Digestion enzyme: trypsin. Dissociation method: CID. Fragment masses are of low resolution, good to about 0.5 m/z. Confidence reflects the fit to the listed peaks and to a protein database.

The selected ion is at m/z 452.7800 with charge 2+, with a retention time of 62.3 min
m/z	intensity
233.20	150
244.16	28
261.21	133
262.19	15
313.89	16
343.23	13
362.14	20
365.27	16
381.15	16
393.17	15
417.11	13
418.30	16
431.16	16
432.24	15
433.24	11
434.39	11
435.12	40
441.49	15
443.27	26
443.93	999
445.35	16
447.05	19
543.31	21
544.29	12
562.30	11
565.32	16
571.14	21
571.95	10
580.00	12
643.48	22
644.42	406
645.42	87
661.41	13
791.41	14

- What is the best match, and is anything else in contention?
  LFTVTVPK
Reliability: 0.99

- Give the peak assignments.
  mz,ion
244.16,y2
543.31,y5
644.42,y6
261.21,b2
362.14,b3
443.27,b4-H2O
643.48,b6-H2O
233.20,a2
443.93,precursor-H2O++
645.42,y6 isotope

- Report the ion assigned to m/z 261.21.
  At m/z 261.21: b2, corresponding to the first 2 residues (LF), charge 1+.

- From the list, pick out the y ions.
  y2, y5 and y6.

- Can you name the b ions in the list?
  b2 and b3.

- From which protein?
  Programmed cell death 1 ligand 2 (PDCD1LG2, Q9BQ51), residues 20 to 27.